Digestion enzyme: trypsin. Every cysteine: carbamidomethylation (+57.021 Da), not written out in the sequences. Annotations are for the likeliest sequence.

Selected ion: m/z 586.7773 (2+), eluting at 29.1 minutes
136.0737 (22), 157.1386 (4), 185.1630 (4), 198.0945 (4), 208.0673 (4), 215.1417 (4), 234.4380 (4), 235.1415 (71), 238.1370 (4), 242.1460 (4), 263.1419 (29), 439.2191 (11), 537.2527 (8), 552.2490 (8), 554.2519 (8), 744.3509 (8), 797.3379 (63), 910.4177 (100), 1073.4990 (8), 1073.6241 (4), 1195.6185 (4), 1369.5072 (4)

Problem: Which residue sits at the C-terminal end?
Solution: Lysine [K].

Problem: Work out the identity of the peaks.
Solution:
439.2191,y3 +YEK
554.2519,y4 +D
797.3379,y7 +GGE
910.4177,y8 +I
1073.4990,y9 +Y
537.2527,y9²⁺
263.1419,b2 +VY
235.1415,a2
136.0737,imm Y

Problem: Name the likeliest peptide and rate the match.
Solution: {"VYIGGEDYEK": 0.99}

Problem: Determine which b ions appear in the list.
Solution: b2.

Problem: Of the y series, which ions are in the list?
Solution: y3, y4, y7, y8 and y9.

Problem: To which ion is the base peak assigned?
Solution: The peak at m/z 910.4177 is the ion y8, which here means the last 8 residues (IGGEDYEK), charge 1+.

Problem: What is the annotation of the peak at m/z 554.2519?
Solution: m/z 554.2519 is due to y4, that is, the last 4 residues (DYEK), charge 1+.